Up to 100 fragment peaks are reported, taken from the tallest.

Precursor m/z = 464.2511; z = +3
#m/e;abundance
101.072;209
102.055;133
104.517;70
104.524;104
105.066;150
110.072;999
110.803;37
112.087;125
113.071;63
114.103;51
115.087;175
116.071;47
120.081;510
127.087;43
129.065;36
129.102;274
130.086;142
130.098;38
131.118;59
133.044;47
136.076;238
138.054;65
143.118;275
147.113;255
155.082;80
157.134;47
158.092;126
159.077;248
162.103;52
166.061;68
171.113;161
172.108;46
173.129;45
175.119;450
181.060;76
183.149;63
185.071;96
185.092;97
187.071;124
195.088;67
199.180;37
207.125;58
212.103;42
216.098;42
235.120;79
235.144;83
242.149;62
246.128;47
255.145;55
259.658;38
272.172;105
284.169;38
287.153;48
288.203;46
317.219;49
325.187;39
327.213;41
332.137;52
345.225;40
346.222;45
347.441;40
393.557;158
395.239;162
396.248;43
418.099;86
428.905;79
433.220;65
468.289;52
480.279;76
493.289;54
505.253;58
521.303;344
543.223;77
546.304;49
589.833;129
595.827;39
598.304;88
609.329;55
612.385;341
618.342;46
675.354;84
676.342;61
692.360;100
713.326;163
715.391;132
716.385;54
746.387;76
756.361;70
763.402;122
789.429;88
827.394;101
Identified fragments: 175.119 -> y1; 345.225 -> y3; 505.253 -> y4; 618.342 -> y5; 715.391 -> y6; 521.303 -> y9(2+); 589.833 -> y10(2+); 393.557 -> y10(3+); 158.092 -> y1-NH3; 327.213 -> y3-H2O; 332.137 -> b3-H2O; 185.092 -> a2; 110.072 -> imm. H; 112.087 -> imm. R-NH3; 133.044 -> imm. C(cam)
Candidate sequences: {"DPHGIRPLC[+57.0215]IGR": "almost certain"}
Formula: C59H99N21O16S; Calculated mass: 1389.7299 Da; Mass error: +1.1 ppm; Cleavages seen: 7 of 11; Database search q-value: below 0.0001

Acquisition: Source species: Bordetella bronchiseptica. Conditions of this sample: material: cells; medium: Stainer-Scholte medium. Protein digestion was performed with trypsin. Acquired on Q Exactive.